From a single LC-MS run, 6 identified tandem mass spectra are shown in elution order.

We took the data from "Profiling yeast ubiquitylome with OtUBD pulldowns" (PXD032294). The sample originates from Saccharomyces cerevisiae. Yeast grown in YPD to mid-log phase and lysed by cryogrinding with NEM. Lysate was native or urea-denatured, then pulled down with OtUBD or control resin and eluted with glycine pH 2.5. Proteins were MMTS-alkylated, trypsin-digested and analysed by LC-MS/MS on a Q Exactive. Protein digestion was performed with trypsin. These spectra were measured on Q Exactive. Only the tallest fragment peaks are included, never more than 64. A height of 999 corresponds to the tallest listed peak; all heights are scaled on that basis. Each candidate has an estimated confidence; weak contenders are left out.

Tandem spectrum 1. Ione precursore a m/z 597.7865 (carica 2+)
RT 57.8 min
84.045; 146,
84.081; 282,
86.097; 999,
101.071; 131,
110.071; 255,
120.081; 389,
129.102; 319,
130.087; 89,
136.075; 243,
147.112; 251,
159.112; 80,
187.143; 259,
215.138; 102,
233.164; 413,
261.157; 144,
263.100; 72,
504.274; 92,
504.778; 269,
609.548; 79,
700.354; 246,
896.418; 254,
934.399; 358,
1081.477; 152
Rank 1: IFDEDNSINK
Conf.: 0.90
Mods: none
Source protein: Mitochondrial translation factor 2 (MTF2, P10849)
Species: Saccharomyces cerevisiae
Peaks accounted for: y1 at 147.11; y9 at 1081.48; b2 at 261.16; b8 at 934.40; y1-H2O at 129.10; y1-NH3 at 130.09; a2 at 233.16; Imm-E-H2O at 84.05; Imm-K-NH3 at 84.08; Imm-L/I at 86.10; Imm-F at 120.08

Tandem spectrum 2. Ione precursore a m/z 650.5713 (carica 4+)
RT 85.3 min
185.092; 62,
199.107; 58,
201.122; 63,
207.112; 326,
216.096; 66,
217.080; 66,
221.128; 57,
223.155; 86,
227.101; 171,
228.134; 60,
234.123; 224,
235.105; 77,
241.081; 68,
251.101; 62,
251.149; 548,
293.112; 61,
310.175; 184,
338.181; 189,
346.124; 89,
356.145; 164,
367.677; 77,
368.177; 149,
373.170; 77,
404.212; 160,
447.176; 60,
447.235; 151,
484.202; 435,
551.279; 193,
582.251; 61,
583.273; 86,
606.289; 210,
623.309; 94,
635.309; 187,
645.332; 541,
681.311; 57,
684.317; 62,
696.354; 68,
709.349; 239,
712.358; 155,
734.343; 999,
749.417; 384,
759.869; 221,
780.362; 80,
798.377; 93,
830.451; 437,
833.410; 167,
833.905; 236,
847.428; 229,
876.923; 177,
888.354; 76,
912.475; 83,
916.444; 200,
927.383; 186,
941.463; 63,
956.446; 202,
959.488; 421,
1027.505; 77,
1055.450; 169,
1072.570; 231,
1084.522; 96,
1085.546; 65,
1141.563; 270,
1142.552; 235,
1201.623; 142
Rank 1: LHPEEQISFTSEEIEGKPTHYK
Conf.: 0.99
Mods: none
Source protein: Nicotinate phosphoribosyltransferase (NPT1, P39683)
Species: Saccharomyces cerevisiae
Peaks accounted for: y2 at 310.18; y3 at 447.24; y5 at 645.33; y7 at 830.45; y8 at 959.49; y9 at 1072.57; y10 at 1201.62; y12^2 at 709.35; y13^2 at 759.87; y14^2 at 833.41; y15^2 at 876.92; b2 at 251.15; b5 at 606.29; b6 at 734.34; b6^2 at 367.68; b7 at 847.43; b11^2 at 635.31; b8-H2O at 916.44; b10-NH3^2 at 583.27; a2 at 223.16; internal PT at 199.11; internal IS at 201.12; internal SF-CO at 207.11; internal SE at 217.08; internal PE at 227.10; internal SF at 235.11; internal SEE at 346.12; internal PEE at 356.15; internal PEEQ at 484.20; internal PEEQIS at 684.32; y14^2 M+1 at 833.91

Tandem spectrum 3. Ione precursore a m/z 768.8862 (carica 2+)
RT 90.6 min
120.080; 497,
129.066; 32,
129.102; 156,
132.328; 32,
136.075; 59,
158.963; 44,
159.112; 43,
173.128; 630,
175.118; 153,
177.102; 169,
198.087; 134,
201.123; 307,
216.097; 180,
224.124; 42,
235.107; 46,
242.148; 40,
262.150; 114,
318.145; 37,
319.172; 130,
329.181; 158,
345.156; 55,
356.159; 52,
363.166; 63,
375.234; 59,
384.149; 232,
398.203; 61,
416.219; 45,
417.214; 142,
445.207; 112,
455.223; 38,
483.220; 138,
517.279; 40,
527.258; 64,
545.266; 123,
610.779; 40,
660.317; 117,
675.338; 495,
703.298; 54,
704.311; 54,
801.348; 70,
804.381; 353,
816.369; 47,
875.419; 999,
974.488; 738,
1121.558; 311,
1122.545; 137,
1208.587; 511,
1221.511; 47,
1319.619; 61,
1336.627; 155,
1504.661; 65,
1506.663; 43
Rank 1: TVQSFVAEGNELSR
Conf.: 0.99
Mods: none
Source protein: ATP-dependent permease MDL2, mitochondrial (MDL2, P33311)
Species: Saccharomyces cerevisiae
Peaks accounted for: y1 at 175.12; y2 at 262.15; y3 at 375.23; y6 at 675.34; y7 at 804.38; y8 at 875.42; y9 at 974.49; y10 at 1121.56; y11 at 1208.59; b2 at 201.12; b3 at 329.18; y12-NH3 at 1319.62; y12-NH3^2 at 660.32; b4-H2O at 398.20; b5-H2O at 545.27; a2 at 173.13; internal QS-H2O at 198.09; internal QS at 216.10; internal SF at 235.11; internal QSF-H2O at 345.16; internal QSF at 363.17; Imm-F at 120.08

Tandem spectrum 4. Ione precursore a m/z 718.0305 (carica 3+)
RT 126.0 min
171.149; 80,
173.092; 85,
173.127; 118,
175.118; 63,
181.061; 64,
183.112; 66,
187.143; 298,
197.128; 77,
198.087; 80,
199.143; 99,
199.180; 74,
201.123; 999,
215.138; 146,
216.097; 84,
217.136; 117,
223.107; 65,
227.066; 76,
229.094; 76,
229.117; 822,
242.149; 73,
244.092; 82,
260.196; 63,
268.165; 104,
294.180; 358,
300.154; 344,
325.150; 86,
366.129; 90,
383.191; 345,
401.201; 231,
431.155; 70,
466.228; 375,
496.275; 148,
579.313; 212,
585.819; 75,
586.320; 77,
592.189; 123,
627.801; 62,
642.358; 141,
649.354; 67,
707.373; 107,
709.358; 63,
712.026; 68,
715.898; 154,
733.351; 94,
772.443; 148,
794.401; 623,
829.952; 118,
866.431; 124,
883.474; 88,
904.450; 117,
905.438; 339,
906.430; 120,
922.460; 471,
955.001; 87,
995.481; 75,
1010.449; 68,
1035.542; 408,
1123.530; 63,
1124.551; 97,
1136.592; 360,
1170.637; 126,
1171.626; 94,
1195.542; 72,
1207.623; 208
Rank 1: QDSYDLFLGGFRPHTASIK
Conf.: 0.90
Mods: none
Source protein: Phosphatidylinositol-3-phosphatase SAC1 (SAC1, P32368)
Species: Saccharomyces cerevisiae
Peaks accounted for: y2 at 260.20; y11 at 1170.64; y11^2 at 585.82; y12^2 at 642.36; y13^2 at 715.90; y14^2 at 772.44; y15^2 at 829.95; y17^2 at 955.00; b2 at 244.09; y4-NH3^2 at 201.12; b2-NH3 at 227.07; b5-NH3 at 592.19; a2 at 216.10; parent-H2O^3 at 712.03; internal DSY at 366.13; y11^2 M+1 at 586.32
Probably co-isolated: DLATLQSQIGDFK, charge 2, m/z 718.37; its peaks: b2 at 229.12; y2 at 294.18; b3 at 300.15; b4 at 401.20; y4 at 466.23; y5 at 579.31; y6 at 707.37; y7 at 794.40; y8 at 922.46; y9 at 1035.54; y10 at 1136.59; y11 at 1207.62

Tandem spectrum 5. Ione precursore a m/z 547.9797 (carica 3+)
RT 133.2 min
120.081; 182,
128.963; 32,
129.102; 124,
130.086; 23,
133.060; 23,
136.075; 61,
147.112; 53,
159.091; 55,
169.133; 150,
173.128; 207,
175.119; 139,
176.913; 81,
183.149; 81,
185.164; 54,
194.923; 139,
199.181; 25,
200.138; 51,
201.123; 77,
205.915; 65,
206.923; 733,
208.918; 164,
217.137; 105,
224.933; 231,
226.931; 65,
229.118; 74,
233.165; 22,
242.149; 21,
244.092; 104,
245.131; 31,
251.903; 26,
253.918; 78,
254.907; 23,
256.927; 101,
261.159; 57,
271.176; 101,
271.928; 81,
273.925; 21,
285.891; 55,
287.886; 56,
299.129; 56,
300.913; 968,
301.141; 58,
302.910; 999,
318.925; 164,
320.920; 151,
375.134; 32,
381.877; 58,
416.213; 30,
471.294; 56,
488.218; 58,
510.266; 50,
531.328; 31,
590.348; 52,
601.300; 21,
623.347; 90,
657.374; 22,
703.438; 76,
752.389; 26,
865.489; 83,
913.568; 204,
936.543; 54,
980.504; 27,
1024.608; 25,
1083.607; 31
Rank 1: LMDQIQPIIDSLKK
Conf.: 0.90
Mods: none
Source protein: Transcription initiation factor IIE subunit alpha (TFA1, P36100)
Species: Saccharomyces cerevisiae
Peaks accounted for: y1 at 147.11; y5 at 590.35; y6 at 703.44; y8 at 913.57; b2 at 245.13; b4 at 488.22; b5 at 601.30; y1-H2O at 129.10; y1-NH3 at 130.09; y9-NH3 at 1024.61; a2 at 217.14

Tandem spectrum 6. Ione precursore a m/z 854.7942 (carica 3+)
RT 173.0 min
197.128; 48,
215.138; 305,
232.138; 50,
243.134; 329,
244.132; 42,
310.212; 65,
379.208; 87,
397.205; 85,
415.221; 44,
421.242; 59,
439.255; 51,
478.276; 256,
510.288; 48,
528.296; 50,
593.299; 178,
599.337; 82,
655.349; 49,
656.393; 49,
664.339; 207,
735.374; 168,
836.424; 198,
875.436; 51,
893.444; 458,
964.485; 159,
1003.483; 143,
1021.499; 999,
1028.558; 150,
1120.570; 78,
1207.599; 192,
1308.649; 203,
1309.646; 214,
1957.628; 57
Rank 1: ELITAATSLGALITSVGAGTAADVFGR
Conf.: 0.99
Mods: none
Source protein: Myo-inositol transporter 2 (ITR2, P30606)
Species: Saccharomyces cerevisiae
Peaks accounted for: y2 at 232.14; y3 at 379.21; y4 at 478.28; y5 at 593.30; y6 at 664.34; y7 at 735.37; y8 at 836.42; y9 at 893.44; y10 at 964.49; y11 at 1021.50; y12 at 1120.57; y13 at 1207.60; y14 at 1308.65; b2 at 243.13; b5 at 528.30; b6 at 599.34; b11 at 1028.56; y9-H2O at 875.44; y11-H2O at 1003.48; b4-H2O at 439.26; b5-H2O at 510.29; a2 at 215.14; y14 M+1 at 1309.65